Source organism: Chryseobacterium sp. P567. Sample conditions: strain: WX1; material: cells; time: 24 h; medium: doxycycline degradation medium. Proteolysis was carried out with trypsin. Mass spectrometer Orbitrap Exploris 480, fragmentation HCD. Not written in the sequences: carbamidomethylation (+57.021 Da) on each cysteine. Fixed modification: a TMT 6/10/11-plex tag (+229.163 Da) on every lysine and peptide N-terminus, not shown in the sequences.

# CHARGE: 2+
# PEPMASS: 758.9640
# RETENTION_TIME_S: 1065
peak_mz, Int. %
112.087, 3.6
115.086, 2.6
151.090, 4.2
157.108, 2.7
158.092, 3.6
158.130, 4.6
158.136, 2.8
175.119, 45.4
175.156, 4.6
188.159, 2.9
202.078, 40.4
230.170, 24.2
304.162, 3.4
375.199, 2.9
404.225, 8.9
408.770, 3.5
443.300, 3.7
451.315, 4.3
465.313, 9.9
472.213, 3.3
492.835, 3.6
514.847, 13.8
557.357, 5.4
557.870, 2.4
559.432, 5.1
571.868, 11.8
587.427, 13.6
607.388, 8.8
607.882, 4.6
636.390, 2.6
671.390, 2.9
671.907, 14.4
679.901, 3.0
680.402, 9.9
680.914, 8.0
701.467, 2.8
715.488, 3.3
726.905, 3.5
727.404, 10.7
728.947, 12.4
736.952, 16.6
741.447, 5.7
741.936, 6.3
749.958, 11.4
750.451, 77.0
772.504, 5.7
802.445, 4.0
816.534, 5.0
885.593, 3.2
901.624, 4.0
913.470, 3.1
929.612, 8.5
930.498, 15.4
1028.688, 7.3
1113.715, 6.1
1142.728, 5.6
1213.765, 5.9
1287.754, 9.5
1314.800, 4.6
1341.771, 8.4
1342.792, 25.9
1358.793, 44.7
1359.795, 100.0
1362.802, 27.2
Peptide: KQTLVNAER
Certainty: 99%
PTMs: only the fixed ones
Molecular formula: C60[13C]8H119N17[15N]2O19
Calculated monoisotopic mass: 1515.9139 Da
Mass error: -0.3 ppm
Share of listed intensity explained: 43%
Bond coverage: 8 of 8
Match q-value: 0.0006
Neutral mass: 1515.913 Da
Stretches of unproven order: none
Identified fragments: p-NH3 2+ 750.45 | y1 175.12 | whole tag 230.17 | y8 930.50 | b8 2+ 671.91 | b5 2+ 514.85 | b1 587.43 | b6 2+ 571.87 | p-H2O 2+ 749.96 | b4 2+ 465.31 | b7 2+ 607.39 | b4 929.61 | b5 1028.69 | b7 1213.77 | b6 1142.73 | a1 559.43 | b3 816.53 | y7 802.45 | a4 901.62 | y1-NH3 158.09 | imm R-NH3 112.09 | y2 304.16 | b2 715.49 | y4-NH3 472.21 | y8-NH3 913.47 | y3 375.20 | y1-H2O 157.11